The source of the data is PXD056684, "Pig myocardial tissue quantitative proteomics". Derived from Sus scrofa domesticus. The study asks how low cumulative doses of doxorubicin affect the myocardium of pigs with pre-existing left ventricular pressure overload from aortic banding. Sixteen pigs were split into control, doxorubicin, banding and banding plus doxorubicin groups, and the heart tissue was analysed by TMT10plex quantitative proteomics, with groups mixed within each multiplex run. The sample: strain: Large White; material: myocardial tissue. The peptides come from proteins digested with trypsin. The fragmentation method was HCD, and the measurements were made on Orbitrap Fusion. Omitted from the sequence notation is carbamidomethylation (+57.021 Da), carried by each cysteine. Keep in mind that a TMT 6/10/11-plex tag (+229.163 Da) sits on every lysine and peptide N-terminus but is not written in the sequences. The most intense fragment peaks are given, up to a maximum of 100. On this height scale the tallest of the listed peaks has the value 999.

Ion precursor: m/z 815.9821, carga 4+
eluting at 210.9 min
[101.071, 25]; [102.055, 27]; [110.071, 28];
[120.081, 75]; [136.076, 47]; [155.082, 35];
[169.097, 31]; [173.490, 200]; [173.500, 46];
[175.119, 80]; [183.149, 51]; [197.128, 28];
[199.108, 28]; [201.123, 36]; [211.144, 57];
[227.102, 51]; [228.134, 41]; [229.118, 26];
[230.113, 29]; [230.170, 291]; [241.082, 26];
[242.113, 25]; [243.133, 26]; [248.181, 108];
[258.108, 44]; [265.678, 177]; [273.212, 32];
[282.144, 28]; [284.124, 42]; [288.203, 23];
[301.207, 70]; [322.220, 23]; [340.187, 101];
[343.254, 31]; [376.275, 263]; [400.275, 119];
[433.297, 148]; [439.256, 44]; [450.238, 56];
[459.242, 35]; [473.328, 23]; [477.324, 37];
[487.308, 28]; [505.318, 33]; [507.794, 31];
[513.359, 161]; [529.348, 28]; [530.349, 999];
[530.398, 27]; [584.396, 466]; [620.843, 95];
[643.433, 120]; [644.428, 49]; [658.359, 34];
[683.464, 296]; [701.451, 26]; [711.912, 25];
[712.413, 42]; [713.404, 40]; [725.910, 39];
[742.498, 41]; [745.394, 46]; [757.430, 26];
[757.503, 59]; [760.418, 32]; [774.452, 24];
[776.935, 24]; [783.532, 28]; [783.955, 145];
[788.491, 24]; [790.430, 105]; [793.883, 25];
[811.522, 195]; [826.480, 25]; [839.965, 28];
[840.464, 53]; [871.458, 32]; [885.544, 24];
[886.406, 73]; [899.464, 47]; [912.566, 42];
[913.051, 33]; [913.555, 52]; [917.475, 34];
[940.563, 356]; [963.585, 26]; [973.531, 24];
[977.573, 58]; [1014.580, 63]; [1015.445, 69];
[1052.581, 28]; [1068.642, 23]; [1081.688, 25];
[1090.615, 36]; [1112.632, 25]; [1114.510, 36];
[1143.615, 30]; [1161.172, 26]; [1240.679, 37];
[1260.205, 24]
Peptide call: AVLAVQEPPSFVKEPEPLEVLPGK
Conf.: high
Could also be: -
Modified residues: only the fixed ones; Matched intensity: 67%; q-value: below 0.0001
Assigned peaks: 376.275 = y1; 433.297 = y2; 530.349 = y3; 265.678 = y3 2+; 643.433 = y4; 322.220 = y4 2+; 742.498 = y5; 1081.688 = y8; 1161.172 = y17 2+; 774.452 = y17 3+; 301.207 = b1; 400.275 = b2; 513.359 = b3; 584.396 = b4; 683.464 = b5; 811.522 = b6; 940.563 = b7; 913.051 = b13 2+; 977.573 = b14 2+; 1090.615 = b16 2+; 1260.205 = b19 2+; 273.212 = a1; 783.532 = a6; 912.566 = a7; 155.082 = internal-PG; 183.149 = internal-PL-CO; 199.108 = internal-EP-CO; 201.123 = internal-EV-CO; 211.144 = internal-PL; 227.102 = internal-EP; 228.134 = internal-VQ; 229.118 = internal-EV; 230.113 = internal-QE-CO; 243.133 = internal-LE; 258.108 = internal-QE; 282.144 = internal-PPS; 340.187 = internal-EPL; 439.256 = internal-PLEV; 487.308 = internal-KE; 713.404 = internal-KEPE; 788.491 = internal-PSFVK; 885.544 = internal-PPSFVK; 101.071 = imm(Q); 102.055 = imm(E); 120.081 = imm(F); 230.170 = tag ion; 913.555 = b13 2+ isotope